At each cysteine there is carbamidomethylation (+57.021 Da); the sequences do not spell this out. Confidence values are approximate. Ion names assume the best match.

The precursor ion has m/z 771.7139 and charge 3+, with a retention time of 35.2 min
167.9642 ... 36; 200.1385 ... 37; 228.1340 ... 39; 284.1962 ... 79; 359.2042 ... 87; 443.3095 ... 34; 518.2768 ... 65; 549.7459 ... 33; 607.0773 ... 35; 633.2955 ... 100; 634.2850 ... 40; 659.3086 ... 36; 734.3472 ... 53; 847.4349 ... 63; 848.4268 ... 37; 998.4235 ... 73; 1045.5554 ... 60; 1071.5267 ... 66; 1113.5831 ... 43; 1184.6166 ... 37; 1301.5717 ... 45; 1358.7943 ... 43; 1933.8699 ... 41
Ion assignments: y5 at 633.2955; b9 at 998.4235; y4 at 518.2768; y7 at 847.4349; y6 at 734.3472; y10-H2O at 1184.6166
Possible identities:
  [-17.0265]-QAKAM[+15.9949]QDPEIQNILTDPVM[+15.9949]R	90%
Elemental formula: C97H161N27O34S2
Calculated mass: 2312.1141 Da
Precursor error: +2.5 ppm
Bond coverage: 5 of 19
Protein: Hsp70-Hsp90 organizing protein 3 (LOC107784191, A0A1S3Z8N5)
Protein positions: 532-551
Order not shown by the fragments: Q1-E9, I10-I13, P17-R20

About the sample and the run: The biological material was derived from Nicotiana benthamiana. Recorded for this sample: material: leaf; treatment: biotin labelling; extract: streptavidin enrichment of biotinylated proteins. Digestion enzyme: trypsin. Spectra were recorded on Q Exactive using HCD fragmentation.